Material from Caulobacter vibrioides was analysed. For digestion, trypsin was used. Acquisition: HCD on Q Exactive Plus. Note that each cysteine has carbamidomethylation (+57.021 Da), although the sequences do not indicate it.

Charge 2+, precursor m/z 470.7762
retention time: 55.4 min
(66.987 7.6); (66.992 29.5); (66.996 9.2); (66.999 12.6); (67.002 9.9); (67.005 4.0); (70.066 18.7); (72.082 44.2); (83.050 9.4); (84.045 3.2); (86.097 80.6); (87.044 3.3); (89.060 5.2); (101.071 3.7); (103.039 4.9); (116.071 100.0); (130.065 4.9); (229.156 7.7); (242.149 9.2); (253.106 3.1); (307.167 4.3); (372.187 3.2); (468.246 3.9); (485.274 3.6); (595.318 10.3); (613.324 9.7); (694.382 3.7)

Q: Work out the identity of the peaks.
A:
| m/z | ion |
|---|---|
| 116.071 | y1 +P |
| 229.156 | y2 +L |
| 372.187 | b4 |
| 485.274 | b5 +L |
| 613.324 | b6 +Q |
| 468.246 | b5-NH3 |
| 595.318 | b6-H2O |
| 694.382 | b7-H2O |
| 101.071 | a1 |
| 242.149 | int. LQ |
| 70.066 | P immonium |
| 72.082 | V immonium |
| 84.045 | Q-NH3 immonium |
| 86.097 | L/I immonium |

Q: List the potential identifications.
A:
1) QGSVLQVLP - confident

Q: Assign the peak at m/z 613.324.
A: The peak at m/z 613.324 is assigned to b6, which represents the first 6 residues (QGSVLQ), charge 1+.

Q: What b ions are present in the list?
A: b4, b5 and b6.

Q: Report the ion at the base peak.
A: At m/z 116.071: y1, corresponding to the last residue (P), charge 1+.